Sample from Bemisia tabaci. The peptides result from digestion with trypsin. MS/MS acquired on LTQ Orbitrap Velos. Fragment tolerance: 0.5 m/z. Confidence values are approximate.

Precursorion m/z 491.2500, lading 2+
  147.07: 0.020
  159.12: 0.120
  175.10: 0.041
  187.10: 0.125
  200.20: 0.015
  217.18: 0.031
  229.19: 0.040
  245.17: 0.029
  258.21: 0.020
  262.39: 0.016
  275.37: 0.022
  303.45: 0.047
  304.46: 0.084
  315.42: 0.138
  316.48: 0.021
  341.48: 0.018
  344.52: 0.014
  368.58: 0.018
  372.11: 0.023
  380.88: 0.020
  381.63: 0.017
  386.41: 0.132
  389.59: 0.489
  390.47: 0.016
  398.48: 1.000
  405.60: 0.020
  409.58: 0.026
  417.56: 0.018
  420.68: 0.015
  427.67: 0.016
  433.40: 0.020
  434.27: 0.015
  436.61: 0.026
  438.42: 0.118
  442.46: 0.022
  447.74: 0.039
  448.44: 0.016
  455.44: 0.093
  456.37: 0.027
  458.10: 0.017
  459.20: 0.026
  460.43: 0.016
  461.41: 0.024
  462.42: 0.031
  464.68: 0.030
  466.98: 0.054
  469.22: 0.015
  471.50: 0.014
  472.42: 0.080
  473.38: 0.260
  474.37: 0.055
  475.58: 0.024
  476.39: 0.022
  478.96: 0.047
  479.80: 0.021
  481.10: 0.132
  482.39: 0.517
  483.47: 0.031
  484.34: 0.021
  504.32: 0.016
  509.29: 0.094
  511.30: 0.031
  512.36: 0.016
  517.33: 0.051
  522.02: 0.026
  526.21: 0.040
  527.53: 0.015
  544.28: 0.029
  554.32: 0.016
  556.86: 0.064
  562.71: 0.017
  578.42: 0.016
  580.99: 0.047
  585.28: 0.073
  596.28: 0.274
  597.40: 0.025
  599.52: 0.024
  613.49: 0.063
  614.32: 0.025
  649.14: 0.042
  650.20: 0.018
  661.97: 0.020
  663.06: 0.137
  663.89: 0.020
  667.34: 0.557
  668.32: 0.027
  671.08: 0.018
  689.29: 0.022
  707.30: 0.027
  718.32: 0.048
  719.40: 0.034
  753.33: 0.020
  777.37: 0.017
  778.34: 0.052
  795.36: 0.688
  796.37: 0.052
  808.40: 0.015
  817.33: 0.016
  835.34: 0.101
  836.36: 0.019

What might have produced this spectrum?
SVQASAYQK, 0.90

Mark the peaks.
147.07 y1
159.12 a2
187.10 b2
315.42 b3
386.41 b4
398.48 y7 2+
438.42 y3
473.38 b5
474.37 b5 13C
482.39 parent-H2O 2+
509.29 y4
526.21 b6-H2O
544.28 b6
596.28 y5
597.40 y5 13C
667.34 y6
668.32 y6 13C
689.29 b7-H2O
707.30 b7
778.34 y7-NH3
795.36 y7
796.37 y7 13C
835.34 b8
836.36 b8 13C

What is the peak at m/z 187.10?
The ion observed at m/z 187.10 is b2. It represents the first 2 residues (SV), charge 1+.

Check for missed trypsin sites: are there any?
None present.